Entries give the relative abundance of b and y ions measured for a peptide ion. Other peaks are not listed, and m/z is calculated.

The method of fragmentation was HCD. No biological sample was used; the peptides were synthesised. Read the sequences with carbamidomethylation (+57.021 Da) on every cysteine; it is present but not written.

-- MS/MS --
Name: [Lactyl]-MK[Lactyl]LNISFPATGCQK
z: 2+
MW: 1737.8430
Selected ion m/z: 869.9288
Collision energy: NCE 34
147.113, 3 y_1; 204.069, 6 b_1; 275.171, 4 y_2; 404.185, 100 b_2; 492.223, 8 y_4; 517.269, 18 b_3; 631.312, 5 b_4; 744.396, 10 b_5

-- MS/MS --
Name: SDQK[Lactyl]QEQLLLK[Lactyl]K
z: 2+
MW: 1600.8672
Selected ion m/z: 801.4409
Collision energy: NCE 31
147.113, 77 y_1; 203.066, 31 b_2; 331.125, 35 b_3; 347.229, 100 y_2; 460.313, 66 y_3; 515.246, 6 b_8^2; 531.241, 30 b_4; 573.397, 34 y_4; 659.299, 8 b_5; 686.481, 31 y_5
814.540, 14 y_6; 943.582, 31 y_7; 1029.485, 10 b_8; 1071.641, 47 y_8; 1271.757, 23 y_9

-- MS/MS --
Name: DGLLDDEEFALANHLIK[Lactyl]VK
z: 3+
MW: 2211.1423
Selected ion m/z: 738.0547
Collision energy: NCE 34
147.113, 30 y_1; 173.056, 21 b_2; 246.181, 21 y_2; 286.140, 100 b_3; 399.224, 6 b_4; 405.266, 3 y_6^2; 446.297, 40 y_3; 462.287, 3 y_7^2; 497.806, 4 y_8^2; 554.348, 7 y_9^2
559.381, 24 y_4; 589.866, 10 y_10^2; 663.401, 17 y_11^2; 672.465, 14 y_5; 727.922, 6 y_12^2; 792.443, 8 y_13^2; 809.524, 17 y_6; 849.957, 8 y_14^2; 907.470, 21 y_15^2; 923.567, 30 y_7
964.012, 12 y_16^2; 994.604, 54 y_8; 1107.688, 36 y_9; 1178.726, 36 y_10; 1325.794, 23 y_11; 1454.837, 2 y_12

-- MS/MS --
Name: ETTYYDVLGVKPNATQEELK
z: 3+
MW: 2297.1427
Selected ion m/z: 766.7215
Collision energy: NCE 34
147.113, 21 y_1; 231.098, 9 b_2; 260.197, 17 y_2; 332.145, 5 b_3; 389.239, 6 y_3; 515.264, 8 y_9^2; 518.282, 10 y_4; 579.312, 22 y_10^2; 646.341, 5 y_5; 657.357, 17 y_12^2
713.899, 26 y_13^2; 747.388, 7 y_6; 763.433, 17 y_14^2; 818.425, 8 y_7; 820.946, 29 y_15^2; 902.478, 32 y_16^2; 932.468, 8 y_8; 984.010, 13 y_17^2; 1029.521, 100 y_9; 1034.533, 9 y_18^2
1157.616, 30 y_10; 1256.684, 4 y_11; 1269.636, 6 b_11; 1313.706, 25 y_12; 1426.790, 7 y_13

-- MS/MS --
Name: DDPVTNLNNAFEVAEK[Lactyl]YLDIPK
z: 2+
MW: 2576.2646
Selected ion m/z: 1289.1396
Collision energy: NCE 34
147.113, 14 y_1; 231.061, 6 b_2; 244.166, 100 y_2; 328.114, 52 b_3; 357.250, 19 y_3; 427.182, 20 b_4; 472.277, 19 y_4; 528.230, 13 b_5; 585.361, 17 y_5; 642.273, 7 b_6
748.424, 24 y_6; 755.357, 20 b_7; 869.400, 3 b_8; 948.540, 13 y_7; 983.443, 2 b_9; 1054.480, 6 b_10; 1077.583, 10 y_8; 1148.620, 26 y_9; 1167.560, 6 b_20^2; 1201.548, 1 b_11
1247.688, 14 y_10; 1330.591, 2 b_12; 1376.731, 13 y_11; 1523.799, 13 y_12; 1594.836, 6 y_13; 1708.879, 6 y_14; 1822.922, 7 y_15; 1936.006, 2 y_16

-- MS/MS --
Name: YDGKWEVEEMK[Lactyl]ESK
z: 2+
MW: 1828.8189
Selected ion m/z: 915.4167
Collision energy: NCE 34
147.113, 41 y_1; 234.145, 45 y_2; 279.098, 19 b_2; 336.119, 13 b_3; 363.187, 31 y_3; 464.214, 16 b_4; 563.304, 50 y_4; 650.293, 42 b_5; 694.344, 32 y_5; 747.861, 10 y_11^2
776.372, 19 y_12^2; 779.336, 24 b_6; 823.387, 50 y_6; 878.404, 11 b_7; 952.429, 74 y_7; 1007.447, 11 b_8; 1051.498, 68 y_8; 1180.540, 89 y_9; 1366.620, 100 y_10